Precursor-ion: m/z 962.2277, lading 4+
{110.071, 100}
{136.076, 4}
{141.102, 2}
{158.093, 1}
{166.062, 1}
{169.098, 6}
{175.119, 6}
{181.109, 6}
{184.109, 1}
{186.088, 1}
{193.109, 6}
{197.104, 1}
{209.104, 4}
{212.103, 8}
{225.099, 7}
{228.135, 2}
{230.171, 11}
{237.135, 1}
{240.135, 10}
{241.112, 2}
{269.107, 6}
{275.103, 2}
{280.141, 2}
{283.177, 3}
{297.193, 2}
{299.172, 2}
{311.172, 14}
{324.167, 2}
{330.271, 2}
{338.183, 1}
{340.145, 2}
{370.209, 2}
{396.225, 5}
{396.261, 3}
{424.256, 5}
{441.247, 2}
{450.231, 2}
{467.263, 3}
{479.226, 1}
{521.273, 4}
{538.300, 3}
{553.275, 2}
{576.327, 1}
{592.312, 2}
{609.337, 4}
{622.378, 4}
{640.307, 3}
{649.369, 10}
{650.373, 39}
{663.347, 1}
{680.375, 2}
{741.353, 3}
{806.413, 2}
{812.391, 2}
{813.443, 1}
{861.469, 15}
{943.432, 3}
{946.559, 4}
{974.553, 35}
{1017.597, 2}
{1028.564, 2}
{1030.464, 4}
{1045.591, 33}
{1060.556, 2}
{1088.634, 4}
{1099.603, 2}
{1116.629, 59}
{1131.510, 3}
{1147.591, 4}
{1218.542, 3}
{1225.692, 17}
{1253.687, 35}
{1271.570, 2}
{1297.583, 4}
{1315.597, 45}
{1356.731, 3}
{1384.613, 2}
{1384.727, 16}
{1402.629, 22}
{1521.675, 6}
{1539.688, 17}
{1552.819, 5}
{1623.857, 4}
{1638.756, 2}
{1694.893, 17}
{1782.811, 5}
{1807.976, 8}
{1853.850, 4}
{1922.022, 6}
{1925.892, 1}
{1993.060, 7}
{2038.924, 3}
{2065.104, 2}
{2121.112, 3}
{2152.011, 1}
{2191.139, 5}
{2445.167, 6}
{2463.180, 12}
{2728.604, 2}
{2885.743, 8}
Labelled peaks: 175.119 -> y1, 338.183 -> y2, 553.275 -> y4, 640.307 -> y5, 741.353 -> y6, 812.391 -> y7, 943.432 -> y8, 1030.464 -> y9, 1131.510 -> y10, 1218.542 -> y11, 1315.597 -> y12, 1402.629 -> y13, 1539.688 -> y14, 1638.756 -> y15, 1782.811 -> y17, 1853.850 -> y18, 2038.924 -> y20, 2152.011 -> y21, 650.373 -> b3, 861.469 -> b5, 974.553 -> b6, 1045.591 -> b7, 1116.629 -> b8, 1253.687 -> b9, 1384.727 -> b10, 1552.819 -> b12, 1623.857 -> b13, 1694.893 -> b14, 1807.976 -> b15, 1922.022 -> b16, 1993.060 -> b17, 2121.112 -> b19, 158.093 -> y1-NH3, 1297.583 -> y12-H2O, 1384.613 -> y13-H2O, 1521.675 -> y14-H2O, 2445.167 -> y25-NH3, 275.103 -> b2-H2O, 1028.564 -> b7-NH3, 1099.603 -> b8-NH3, 2191.139 -> b20-NH3, 622.378 -> a3, 946.559 -> a6, 1017.597 -> a7, 1088.634 -> a8, 1225.692 -> a9, 1356.731 -> a10, 141.102 -> internal PA-CO, 169.098 -> internal PA, 181.109 -> internal AH-CO, 184.109 -> internal PN-CO, 186.088 -> internal NA, 197.104 -> internal HS-CO, 209.104 -> internal AH, 212.103 -> internal PN, 225.099 -> internal HS, 228.135 -> internal NL, 237.135 -> internal VH, 240.135 -> internal PAA, 241.112 -> internal HM-CO, 269.107 -> internal HM, 280.141 -> internal AAH, 299.172 -> internal NLA, 311.172 -> internal PAAA, 324.167 -> internal SVH, 340.145 -> internal AHM, 370.209 -> internal NLAA, 396.225 -> internal PNLA, 424.256 -> internal PAAAL, 467.263 -> internal PNLAA, 538.300 -> internal PAAALN, 110.071 -> imm. H, 136.076 -> imm. Y, 230.171 -> whole tag
Best candidate: (+42.01)-SYK(+229.16)PNLAAHMPAAALNAAGSVHSPSTSMATSSQYR
Match confidence: 0.99
Other contenders: none
Modifications: acetylation on the N-terminus and a TMT 6/10/11-plex tag on K3
Cleavages seen: 29 of 34
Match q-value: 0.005
Protein match: Cyclin-dependent kinase 2-associated protein 1 (CDK2AP1, O14519)
Protein positions: 2-36

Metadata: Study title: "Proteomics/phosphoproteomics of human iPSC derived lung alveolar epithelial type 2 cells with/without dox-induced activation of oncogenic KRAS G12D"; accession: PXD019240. The biological source of the sample is Homo sapiens. Sample conditions: strain: iPSC line with NKX2-1 GFP and SFTPC tdTomato reporters; material: iPSC-derived alveolar epithelial type 2 cells; genotype: doxycycline-inducible KRAS G12D in AAVS1; extract: whole proteome; tmt mix: doxycycline vs vehicle. The digest was prepared with trypsin. Acquisition was done on Q Exactive HF-X. Fragments with a clear isotope pattern were recalculated as singly charged ions.